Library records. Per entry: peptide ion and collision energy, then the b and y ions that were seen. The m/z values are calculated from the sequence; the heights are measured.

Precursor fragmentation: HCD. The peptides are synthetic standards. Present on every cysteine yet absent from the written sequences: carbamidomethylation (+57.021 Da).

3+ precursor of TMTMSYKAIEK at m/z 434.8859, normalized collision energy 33
#1 147.113: 56 y1
#2 233.095: 70 b2
#3 276.155: 30 y2
#4 334.143: 7 b3
#5 376.221: 4 y6++
#6 389.239: 22 y3
#7 419.737: 37 y7++
#8 460.277: 52 y4
#9 465.184: 7 b4
#10 485.257: 41 y8++
#11 535.781: 44 y9++
#12 588.372: 37 y5
#13 601.301: 7 y10++
#14 751.435: 26 y6
#15 838.467: 100 y7
#16 969.507: 15 y8
#17 1070.555: 7 y9

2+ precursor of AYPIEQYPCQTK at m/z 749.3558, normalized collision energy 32
#1 147.113: 5 y1
#2 235.108: 12 b2
#3 248.160: 7 y2
#4 332.160: 9 b3
#5 376.219: 5 y3
#6 536.250: 8 y4
#7 574.287: 1 b5
#8 632.306: 59 y10++
#9 633.302: 100 y5
#10 702.346: 1 b6
#11 713.837: 2 y11++
#12 796.366: 33 y6
#13 924.424: 13 y7
#14 1053.467: 55 y8
#15 1166.551: 14 y9
#16 1263.604: 18 y10

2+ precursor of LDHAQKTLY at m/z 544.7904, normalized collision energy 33
#1 182.081: 71 y1
#2 219.111: 3 b4++
#3 229.118: 8 b2
#4 295.165: 37 y2
#5 347.188: 8 b6++
#6 366.177: 63 b3
#7 397.711: 47 b7++
#8 430.735: 100 y7++
#9 437.214: 29 b4
#10 454.253: 42 b8++
#11 488.248: 34 y8++
#12 524.308: 23 y4
#13 565.273: 44 b5
#14 652.366: 8 y5
#15 693.368: 29 b6
#16 723.404: 24 y6
#17 794.416: 27 b7
#18 860.462: 10 y7
#19 907.500: 10 b8
#20 975.489: 3 y8

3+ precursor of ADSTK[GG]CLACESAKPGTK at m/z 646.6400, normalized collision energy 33
#1 147.113: 11 y1
#2 187.071: 35 b2
#3 248.160: 5 y2
#4 274.103: 4 b3
#5 305.182: 6 y3
#6 344.703: 9 y7++
#7 389.163: 3 b6++
#8 402.235: 100 y4
#9 409.224: 3 y8++
#10 489.240: 30 y9++
#11 524.758: 13 y10++
#12 530.330: 19 y5
#13 581.300: 14 y11++
#14 601.367: 19 y6
#15 617.289: 11 b5
#16 661.316: 35 y12++
#17 688.399: 67 y7
#18 777.320: 17 b6
#19 782.385: 37 y13++
#20 817.441: 50 y8
#21 832.908: 15 y14++
#22 876.424: 25 y15++
#23 890.404: 8 b7
#24 933.938: 10 y16++
#25 961.441: 17 b8
#26 977.472: 60 y9
#27 1048.509: 35 y10
#28 1161.593: 8 y11
#29 1321.624: 13 y12

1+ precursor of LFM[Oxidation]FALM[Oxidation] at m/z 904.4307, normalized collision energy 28
#1 166.053: 24 y1
#2 261.160: 15 b2
#3 279.137: 40 y2
#4 350.174: 22 y3
#5 408.195: 84 b3
#6 497.243: 40 y4
#7 555.264: 29 b4
#8 626.301: 100 b5
#9 644.278: 21 y5
#10 739.385: 32 b6
#11 791.347: 5 y6

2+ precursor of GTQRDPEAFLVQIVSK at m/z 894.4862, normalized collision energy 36
#1 147.113: 26 y1
#2 234.145: 81 y2
#3 333.213: 44 y3
#4 428.201: 14 b8++
#5 443.236: 11 b4
#6 446.297: 19 y4
#7 501.736: 60 b9++
#8 558.263: 100 b5
#9 574.356: 12 y5
#10 607.812: 20 b11++
#11 655.316: 2 b6
#12 671.841: 7 b12++
#13 673.424: 7 y6
#14 728.383: 2 b13++
#15 784.358: 23 b7
#16 855.396: 47 b8
#17 1002.464: 90 b9
#18 1115.548: 69 b10
#19 1214.616: 51 b11
#20 1230.709: 2 y11
#21 1342.675: 37 b12
#22 1455.759: 7 b13
#23 1554.828: 2 b14

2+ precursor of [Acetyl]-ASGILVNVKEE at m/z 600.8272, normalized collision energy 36
#1 148.060: 10 y1
#2 201.087: 8 b2
#3 258.108: 100 b3
#4 277.103: 4 y2
#5 371.193: 81 b4
#6 405.198: 66 y3
#7 484.277: 23 b5
#8 504.266: 16 y4
#9 583.345: 5 b6
#10 618.309: 28 y5
#11 717.378: 25 y6
#12 796.456: 3 b8
#13 830.462: 25 y7
#14 943.546: 2 y8
#15 1000.567: 2 y9
#16 1053.594: 1 b10
#17 1087.599: 1 y10